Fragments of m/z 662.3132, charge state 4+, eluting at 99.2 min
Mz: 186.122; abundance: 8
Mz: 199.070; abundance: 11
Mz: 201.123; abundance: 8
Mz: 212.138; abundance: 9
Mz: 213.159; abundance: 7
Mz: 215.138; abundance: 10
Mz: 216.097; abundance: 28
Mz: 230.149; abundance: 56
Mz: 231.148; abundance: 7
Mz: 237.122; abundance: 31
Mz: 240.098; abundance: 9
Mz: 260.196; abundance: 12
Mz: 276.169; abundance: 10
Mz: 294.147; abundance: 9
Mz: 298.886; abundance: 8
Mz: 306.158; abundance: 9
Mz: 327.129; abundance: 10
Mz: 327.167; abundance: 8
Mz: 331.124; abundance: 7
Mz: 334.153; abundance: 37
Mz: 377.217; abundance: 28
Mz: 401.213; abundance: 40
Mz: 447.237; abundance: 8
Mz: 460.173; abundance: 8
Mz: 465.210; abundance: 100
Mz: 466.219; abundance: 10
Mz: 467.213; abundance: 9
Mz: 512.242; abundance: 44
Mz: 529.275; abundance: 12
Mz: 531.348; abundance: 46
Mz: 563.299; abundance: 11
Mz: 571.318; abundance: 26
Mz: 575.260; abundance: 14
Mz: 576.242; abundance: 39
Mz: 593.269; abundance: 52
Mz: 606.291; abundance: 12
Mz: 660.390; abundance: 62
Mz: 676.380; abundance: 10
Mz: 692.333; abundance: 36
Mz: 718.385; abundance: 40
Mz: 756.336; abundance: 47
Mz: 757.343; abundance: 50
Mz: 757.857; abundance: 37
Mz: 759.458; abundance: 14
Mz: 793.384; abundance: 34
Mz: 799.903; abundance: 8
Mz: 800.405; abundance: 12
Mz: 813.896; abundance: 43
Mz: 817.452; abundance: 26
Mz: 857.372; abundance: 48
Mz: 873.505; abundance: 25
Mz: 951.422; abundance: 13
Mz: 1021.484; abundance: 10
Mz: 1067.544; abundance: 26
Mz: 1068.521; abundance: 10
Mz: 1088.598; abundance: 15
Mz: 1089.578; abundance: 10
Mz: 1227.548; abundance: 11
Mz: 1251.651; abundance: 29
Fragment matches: b(2)-H2O (212.138), b(2) (230.149), y(2) (294.147), b(3) (377.217), y(4)-CH4SO (401.213), internal FWI (447.237), y(4) (465.210), b(4) (563.299), y(5)-NH3 (576.242), y(5) (593.269), b(5) (676.380), y(6)-CH4SO (692.333), y(6) (756.336), y(7)-CH4SO (793.384), b(14)++ (813.896), y(7) (857.372), b(8) (1021.484)
Shortlist:
1. TKFWIESEGPHSNLYTYQGNM[+15.9949]K | very strong, 99%
Modified residues: oxidation on M21 | Chemical formula: C119H172N30O37S | Theoretical neutral mass: 2645.2220 Da | Bonds covered: 11 of 21 | Order not fixed by the main ion series: T1-K2, E6-E8, G9-L14, G19-N20, M21-K22

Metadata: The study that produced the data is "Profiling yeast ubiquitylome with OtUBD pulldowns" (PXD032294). In terms of species, the sample is from Saccharomyces cerevisiae. The sample: material: whole cell lysate, affinity pulldown eluate; medium: YPD; time: mid-exponential phase. Proteins were proteolysed with trypsin. Data acquired on Q Exactive.